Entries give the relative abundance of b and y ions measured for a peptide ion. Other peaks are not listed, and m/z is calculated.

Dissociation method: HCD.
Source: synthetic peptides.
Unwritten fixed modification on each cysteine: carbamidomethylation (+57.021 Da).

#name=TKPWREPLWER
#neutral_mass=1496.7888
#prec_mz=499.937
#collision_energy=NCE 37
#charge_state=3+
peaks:
Mz 175.1190 Int 160 <y1>
Mz 230.1499 Int 40 <b2>
Mz 304.1616 Int 20 <y2>
Mz 490.2408 Int 40 <y3>
Mz 493.2643 Int 40 <y7 2+>
Mz 586.3040 Int 110 <y8 2+>
Mz 603.3250 Int 10 <y4>
Mz 634.8304 Int 999 <y9 2+>
Mz 700.3777 Int 130 <y5>
Mz 829.4203 Int 60 <y6>

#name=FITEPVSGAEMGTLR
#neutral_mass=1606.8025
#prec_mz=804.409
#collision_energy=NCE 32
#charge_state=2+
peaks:
Mz 175.1190 Int 30 <y1>
Mz 261.1598 Int 220 <b2>
Mz 362.2074 Int 110 <b3>
Mz 446.2722 Int 30 <y4>
Mz 491.2500 Int 20 <b4>
Mz 559.2872 Int 180 <y11 2+>
Mz 577.3126 Int 70 <y5>
Mz 706.3552 Int 50 <y6>
Mz 777.3923 Int 30 <y7>
Mz 834.4138 Int 160 <y8>
Mz 921.4459 Int 380 <y9>
Mz 1020.5143 Int 90 <y10>
Mz 1117.5670 Int 999 <y11>
Mz 1246.6096 Int 100 <y12>
Mz 1347.6573 Int 230 <y13>

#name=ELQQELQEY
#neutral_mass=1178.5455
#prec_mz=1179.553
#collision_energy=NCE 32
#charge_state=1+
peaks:
Mz 182.0812 Int 180 <y1>
Mz 243.1339 Int 250 <b2>
Mz 311.1237 Int 28 <y2>
Mz 371.1925 Int 999 <b3>
Mz 439.1823 Int 55 <y3>
Mz 499.2511 Int 458 <b4>
Mz 552.2664 Int 14 <y4>
Mz 628.2937 Int 458 <b5>
Mz 741.3777 Int 83 <b6>
Mz 869.4363 Int 14 <b7>

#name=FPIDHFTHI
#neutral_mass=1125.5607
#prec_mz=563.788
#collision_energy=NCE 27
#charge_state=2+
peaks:
Mz 132.1019 Int 30 <y1>
Mz 245.1284 Int 140 <b2>
Mz 269.1608 Int 150 <y2>
Mz 327.6715 Int 10 <y5 2+>
Mz 358.2125 Int 20 <b3>
Mz 370.2085 Int 60 <y3>
Mz 385.1850 Int 30 <y6 2+>
Mz 441.7271 Int 80 <y7 2+>
Mz 473.2395 Int 60 <b4>
Mz 490.2534 Int 999 <y8 2+>
Mz 498.2403 Int 220 <b8 2+>
Mz 517.2769 Int 50 <y4>
Mz 610.2984 Int 50 <b5>
Mz 654.3358 Int 130 <y5>
Mz 757.3668 Int 40 <b6>
Mz 769.3628 Int 230 <y6>
Mz 858.4145 Int 90 <b7>
Mz 882.4468 Int 250 <y7>
Mz 979.4996 Int 110 <y8>
Mz 995.4734 Int 40 <b8>

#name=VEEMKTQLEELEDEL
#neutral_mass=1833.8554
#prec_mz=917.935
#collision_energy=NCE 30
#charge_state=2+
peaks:
Mz 132.1019 Int 120 <y1>
Mz 229.1183 Int 809 <b2>
Mz 261.1445 Int 130 <y2>
Mz 358.1609 Int 999 <b3>
Mz 376.1714 Int 140 <y3>
Mz 480.2469 Int 40 <b8 2+>
Mz 489.2014 Int 160 <b4>
Mz 505.2140 Int 150 <y4>
Mz 544.7682 Int 160 <b9 2+>
Mz 609.2896 Int 400 <b10 2+>
Mz 617.2963 Int 150 <b5>
Mz 618.2981 Int 180 <y5>
Mz 665.8316 Int 40 <b11 2+>
Mz 718.3440 Int 170 <b6>
Mz 730.3529 Int 90 <b12 2+>
Mz 747.3407 Int 60 <y6>
Mz 787.8663 Int 60 <b13 2+>
Mz 846.4026 Int 240 <b7>
Mz 876.3833 Int 40 <y7>
Mz 959.4866 Int 330 <b8>
Mz 989.4673 Int 220 <y8>
Mz 1088.5293 Int 290 <b9>
Mz 1217.5718 Int 500 <b10>
Mz 1218.5736 Int 190 <y10>
Mz 1330.6559 Int 160 <b11>
Mz 1459.6985 Int 120 <b12>
Mz 1574.7255 Int 80 <b13>

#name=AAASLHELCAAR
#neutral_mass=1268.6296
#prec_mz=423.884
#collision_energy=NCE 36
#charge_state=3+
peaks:
Mz 143.0815 Int 519 <b2>
Mz 175.1190 Int 320 <y1>
Mz 239.1156 Int 160 <y4 2+>
Mz 246.1561 Int 60 <y2>
Mz 317.1932 Int 110 <y3>
Mz 428.7083 Int 549 <y7 2+>
Mz 477.2238 Int 280 <y4>
Mz 485.2504 Int 40 <y8 2+>
Mz 528.7664 Int 30 <y9 2+>
Mz 564.2849 Int 50 <y10 2+>
Mz 590.3079 Int 679 <y5>
Mz 719.3505 Int 999 <y6>
Mz 856.4094 Int 500 <y7>
Mz 969.4935 Int 40 <y8>